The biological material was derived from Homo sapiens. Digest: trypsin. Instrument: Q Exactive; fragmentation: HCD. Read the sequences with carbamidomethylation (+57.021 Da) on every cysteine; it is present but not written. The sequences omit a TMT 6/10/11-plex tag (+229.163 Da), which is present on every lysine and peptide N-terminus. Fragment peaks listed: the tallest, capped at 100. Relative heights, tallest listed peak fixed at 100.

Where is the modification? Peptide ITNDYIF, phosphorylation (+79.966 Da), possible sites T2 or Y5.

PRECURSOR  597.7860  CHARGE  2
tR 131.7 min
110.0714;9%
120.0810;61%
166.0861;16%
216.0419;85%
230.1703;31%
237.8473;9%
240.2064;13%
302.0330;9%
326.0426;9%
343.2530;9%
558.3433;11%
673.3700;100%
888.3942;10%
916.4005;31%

The observation of b3 at 558.3433 and b4 at 673.3700 is consistent with Y5 and inconsistent with T2. The peptide is ITNDY[Phospho]IF, with the modification on Y5.

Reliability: 99%
Explained peaks:
673.3700: b4
216.0419: immonium Y(ph)
120.0810: immonium F
230.1703: tag ion
916.4005: b5
166.0861: y1
558.3433: b3
343.2530: b1